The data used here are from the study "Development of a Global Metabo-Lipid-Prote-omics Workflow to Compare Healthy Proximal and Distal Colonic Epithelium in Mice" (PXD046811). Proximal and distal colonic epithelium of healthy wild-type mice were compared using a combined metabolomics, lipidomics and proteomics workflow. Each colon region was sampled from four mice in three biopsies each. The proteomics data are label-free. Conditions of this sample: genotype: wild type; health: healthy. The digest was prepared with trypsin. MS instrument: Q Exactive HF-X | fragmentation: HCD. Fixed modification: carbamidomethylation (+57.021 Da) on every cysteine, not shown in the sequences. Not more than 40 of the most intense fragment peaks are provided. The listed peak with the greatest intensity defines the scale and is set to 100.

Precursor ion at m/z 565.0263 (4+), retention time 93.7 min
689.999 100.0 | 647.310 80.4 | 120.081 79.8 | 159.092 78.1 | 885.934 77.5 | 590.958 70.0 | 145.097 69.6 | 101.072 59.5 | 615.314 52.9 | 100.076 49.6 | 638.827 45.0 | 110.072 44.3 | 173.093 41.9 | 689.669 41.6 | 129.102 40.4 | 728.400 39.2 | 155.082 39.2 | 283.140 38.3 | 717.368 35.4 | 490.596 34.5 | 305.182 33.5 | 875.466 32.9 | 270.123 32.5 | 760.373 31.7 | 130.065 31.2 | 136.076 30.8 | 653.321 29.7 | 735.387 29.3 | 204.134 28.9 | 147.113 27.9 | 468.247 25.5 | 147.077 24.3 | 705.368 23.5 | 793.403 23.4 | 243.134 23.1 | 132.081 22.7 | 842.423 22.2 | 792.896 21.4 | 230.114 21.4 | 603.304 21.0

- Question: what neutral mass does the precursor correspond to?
  Neutral mass = 4 × (m/z − 1.00728) = 2256.076 Da.

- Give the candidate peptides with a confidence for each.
  ATQWGEDGRPFHFLFYTGK - 99%

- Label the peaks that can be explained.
  120.081: imm. F, 159.092: imm. W, 885.934: y15^2, 590.958: y15^3, 145.097: a2, 101.072: imm. Q, 615.314: y5, 110.072: imm. H, 173.093: b2, 129.102: y1-18, 728.400: y6, 155.082: b2-18, 283.140: b3-18, 490.596: y12^3, 305.182: y3, 875.466: y7, 136.076: imm. Y, 735.387: y12^2, 204.134: y2, 147.113: y1, 468.247: y4, 793.403: y13^2 M+1, 792.896: y13^2, 230.114: internal TQ

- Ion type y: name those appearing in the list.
  y1, y2, y3, y4, y5, y6, y7, y12, y13 and y15.

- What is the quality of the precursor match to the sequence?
  The calculated m/z equals 565.0261; accordingly, the error equals +0.4 ppm.

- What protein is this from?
  Small ribosomal subunit protein uS9m (Mrps9, Q9D7N3), residues 137 to 155.

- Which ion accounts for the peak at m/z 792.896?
  Peak m/z 792.896 -> y13^2: the last 13 residues (DGRPFHFLFYTGK), charge 2+.